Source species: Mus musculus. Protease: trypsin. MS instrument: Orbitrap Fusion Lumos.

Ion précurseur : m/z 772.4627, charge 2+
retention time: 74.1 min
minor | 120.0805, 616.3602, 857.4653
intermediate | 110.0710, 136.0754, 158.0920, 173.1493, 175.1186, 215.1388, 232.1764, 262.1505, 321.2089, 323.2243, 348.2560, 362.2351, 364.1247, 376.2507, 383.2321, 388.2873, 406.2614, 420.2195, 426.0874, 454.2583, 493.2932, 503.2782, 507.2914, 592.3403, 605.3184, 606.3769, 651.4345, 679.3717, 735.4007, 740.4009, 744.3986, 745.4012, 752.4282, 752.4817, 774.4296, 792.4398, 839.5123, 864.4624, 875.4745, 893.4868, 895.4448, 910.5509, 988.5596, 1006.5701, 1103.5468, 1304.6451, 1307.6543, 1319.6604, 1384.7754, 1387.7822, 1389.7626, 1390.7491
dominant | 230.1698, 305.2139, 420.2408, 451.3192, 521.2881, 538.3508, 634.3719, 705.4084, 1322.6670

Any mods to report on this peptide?
The answer is yes: a TMTpro tag on the N-terminus and a TMTpro tag on K9.

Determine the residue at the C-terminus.
K (lysine).

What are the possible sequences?
(tmtpro)-DTLASTLSK(tmtpro) 99%

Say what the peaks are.
y1 (451.3192), y2 (538.3508), y3 (651.4345), y4 (752.4817), y5 (839.5123), y6 (910.5509), b1 (420.2408), b2 (521.2881), b3 (634.3719), b4 (705.4084), b5 (792.4398), b6 (893.4868), b7 (1006.5701), b2-18 (503.2782), b3-18 (616.3602), b5-18 (774.4296), b6-18 (875.4745), b7-18 (988.5596), a2 (493.2932), a3 (606.3769), intact tag (305.2139)